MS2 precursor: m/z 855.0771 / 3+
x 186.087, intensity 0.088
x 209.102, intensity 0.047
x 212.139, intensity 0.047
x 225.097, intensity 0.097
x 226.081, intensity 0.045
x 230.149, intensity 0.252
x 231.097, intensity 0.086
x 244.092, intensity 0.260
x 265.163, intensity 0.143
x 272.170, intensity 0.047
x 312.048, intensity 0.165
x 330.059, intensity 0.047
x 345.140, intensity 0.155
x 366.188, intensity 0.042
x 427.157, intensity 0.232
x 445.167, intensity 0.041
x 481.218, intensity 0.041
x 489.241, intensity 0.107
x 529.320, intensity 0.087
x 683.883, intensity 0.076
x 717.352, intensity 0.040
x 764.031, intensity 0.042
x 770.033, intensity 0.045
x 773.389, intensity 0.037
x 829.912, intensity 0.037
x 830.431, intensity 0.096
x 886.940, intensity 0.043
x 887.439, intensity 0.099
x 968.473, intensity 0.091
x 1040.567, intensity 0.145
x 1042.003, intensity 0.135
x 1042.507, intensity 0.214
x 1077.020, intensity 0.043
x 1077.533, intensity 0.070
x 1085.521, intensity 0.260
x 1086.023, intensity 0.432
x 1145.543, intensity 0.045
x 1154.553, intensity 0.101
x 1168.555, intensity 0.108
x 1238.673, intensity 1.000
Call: NAAHSFYNGTTTLPISDEDRTPR (prob. 90%)
Theoretical neutral mass: 2562.2099 Da
Mass error: -0.2 ppm
Bond coverage: 9 of 22
From protein: GMP synthase [glutamine-hydrolyzing] (GMPS, P49915)
Location: 298-320
Protein's organism: Homo sapiens
Observed mass: 2562.209 Da
Interpreted peaks:
b2	186.087
y4 2+	265.163
y2	272.170
b5	481.218
y4	529.320
y6	773.389
y15 2+	829.912
y16 2+	886.940
y17 2+	968.473
y18 2+	1042.003
y18 2+ isotope	1042.507
y19 2+	1085.521
y19 2+ isotope	1086.023
y20-NH3 2+	1145.543
y10-NH3	1168.555

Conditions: Sample: Homo sapiens. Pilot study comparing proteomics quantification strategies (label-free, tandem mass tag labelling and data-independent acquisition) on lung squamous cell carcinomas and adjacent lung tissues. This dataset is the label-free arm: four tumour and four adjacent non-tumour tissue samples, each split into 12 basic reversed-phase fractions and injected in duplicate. Sample details: material: lung tissue; clinical group: lung squamous cell carcinoma tumor; method: label-free LC-MS/MS, Q Exactive, basic reversed-phase fractionation; fraction: bRPLC fraction 05. Fragmentation by HCD.